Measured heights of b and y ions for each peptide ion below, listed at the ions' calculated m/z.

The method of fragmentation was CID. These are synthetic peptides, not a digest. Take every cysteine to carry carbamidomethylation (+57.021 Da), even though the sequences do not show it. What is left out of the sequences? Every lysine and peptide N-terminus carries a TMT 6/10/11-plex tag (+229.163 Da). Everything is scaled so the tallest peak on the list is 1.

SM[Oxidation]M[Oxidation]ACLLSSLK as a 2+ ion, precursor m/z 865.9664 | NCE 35
1414.731 0.06 (y10); 1355.657 0.33 (b10); 1267.695 0.10 (y9);
1242.573 0.15 (b9); 1155.541 0.18 (b8); 1120.660 0.26 (y8);
1068.509 0.35 (b7); 1049.623 0.27 (y7); 955.425 0.17 (b6);
889.592 0.22 (y6); 842.341 0.14 (b5); 776.508 0.50 (y5);
707.869 0.04 (y10 2+); 682.310 0.12 (b4); 663.424 0.97 (y4);
634.351 0.01 (y9 2+); 576.392 0.46 (y3); 560.833 0.01 (y8 2+);
489.360 0.38 (y2); 464.238 0.10 (b2); 376.276 1.00 (y1);
317.202 0.12 (b1)

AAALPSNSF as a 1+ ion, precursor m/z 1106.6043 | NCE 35
941.525 0.20 (b8); 854.493 0.15 (b7); 806.404 0.01 (y8);
740.450 0.05 (b6); 664.330 0.05 (y6); 653.418 0.02 (b5);
556.366 1.00 (b4); 551.246 0.12 (y5); 443.282 0.51 (b3);
372.244 0.20 (b2)

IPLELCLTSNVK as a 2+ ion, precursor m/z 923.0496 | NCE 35
1502.845 1.00 (y11); 1469.823 0.07 (b11); 1405.792 0.02 (y10);
1370.755 0.04 (b10); 1292.708 0.06 (y9); 1256.712 0.01 (b9);
1169.680 0.04 (b8); 1163.666 0.17 (y8); 1068.632 0.05 (b7);
1050.582 0.17 (y7); 955.548 0.05 (b6); 890.551 0.10 (y6);
795.518 0.08 (b5); 777.467 0.17 (y5); 751.926 0.20 (y11 2+);
682.434 0.14 (b4); 676.419 0.13 (y4); 589.387 0.06 (y3);
553.391 0.03 (b3); 475.344 0.05 (y2); 440.307 0.01 (b2);
376.276 0.12 (y1); 343.254 0.31 (b1)

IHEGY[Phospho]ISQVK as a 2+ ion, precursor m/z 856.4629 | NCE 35
1369.672 0.63 (y9); 1336.650 0.63 (b9); 1237.582 0.21 (b8);
1232.613 0.04 (y8); 1109.523 0.07 (b7); 1103.570 0.86 (y7);
1046.548 0.07 (y6); 1022.491 0.24 (b6); 909.407 0.16 (b5);
803.519 0.37 (y5); 690.435 0.40 (y4); 685.339 0.55 (y9 2+);
668.829 0.05 (b9 2+); 666.377 0.10 (b4); 619.294 0.05 (b8 2+);
616.810 0.02 (y8 2+); 609.356 0.52 (b3); 603.403 0.22 (y3);
555.265 0.02 (b7 2+); 552.289 0.02 (y7 2+); 523.778 0.03 (y6 2+);
511.749 0.02 (b6 2+); 480.313 0.44 (b2); 475.344 0.34 (y2);
455.207 0.03 (b5 2+); 402.263 0.05 (y5 2+); 376.276 1.00 (y1);
343.254 0.52 (b1)